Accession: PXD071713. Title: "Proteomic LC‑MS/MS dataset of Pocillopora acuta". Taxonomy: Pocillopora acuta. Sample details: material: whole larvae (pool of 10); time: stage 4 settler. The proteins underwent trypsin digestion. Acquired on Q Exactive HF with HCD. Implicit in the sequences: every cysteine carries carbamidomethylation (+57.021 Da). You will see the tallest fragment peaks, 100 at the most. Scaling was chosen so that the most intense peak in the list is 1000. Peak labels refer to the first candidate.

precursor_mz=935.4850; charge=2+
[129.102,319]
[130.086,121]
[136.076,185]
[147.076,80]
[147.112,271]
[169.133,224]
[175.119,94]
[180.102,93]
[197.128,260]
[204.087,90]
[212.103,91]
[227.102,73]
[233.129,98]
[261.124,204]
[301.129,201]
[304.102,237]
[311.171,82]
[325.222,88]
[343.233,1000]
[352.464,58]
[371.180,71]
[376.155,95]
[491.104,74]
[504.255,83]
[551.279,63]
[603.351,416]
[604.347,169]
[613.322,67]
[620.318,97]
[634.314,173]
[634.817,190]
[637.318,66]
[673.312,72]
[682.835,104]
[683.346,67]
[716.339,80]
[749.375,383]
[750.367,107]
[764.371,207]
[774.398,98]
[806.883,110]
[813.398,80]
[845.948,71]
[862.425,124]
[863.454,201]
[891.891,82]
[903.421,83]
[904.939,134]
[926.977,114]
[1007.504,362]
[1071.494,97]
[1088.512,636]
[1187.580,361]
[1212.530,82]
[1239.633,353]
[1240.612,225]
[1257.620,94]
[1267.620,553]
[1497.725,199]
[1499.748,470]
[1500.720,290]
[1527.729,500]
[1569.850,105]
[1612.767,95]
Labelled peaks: 147.112: y(1) | 343.233: y(3) | 603.351: y(5) | 1569.850: y(14) | 301.129: b(2) | 613.322: b(5) | 1007.504: b(9) | 504.255: b(9)(2+) | 1267.620: b(11) | 634.314: b(11)(2+) | 682.835: b(12)(2+) | 1527.729: b(13) | 764.371: b(13)(2+) | 862.425: b(15)(2+) | 129.102: y(1)-18 | 130.086: y(1)-17 | 325.222: y(3)-18 | 1239.633: y(11)-18 | 1240.612: y(11)-17 | 620.318: y(11)-18(2+) | 1499.748: a(13) | 926.977: p-17(2+) | 169.133: int(PV-28) | 197.128: int(PV) | 227.102: int(PE) | 233.129: int(PY-28) | 261.124: int(PY) | 136.076: imm. Y | 634.817: b(11)(2+) 13C
Suggested sequence: YHGVRPAPEPYPYPVK
Confidence: very likely, 90%
Modified residues: none
Formula: C90H128N22O22
Calculated mass: 1868.9574 Da
Share of listed intensity explained: 60%
Neutral mass: 1868.955 Da
Stretches of unproven order: Y1-H2, G3-R5, P6-E9, P10-Y11, P14-V15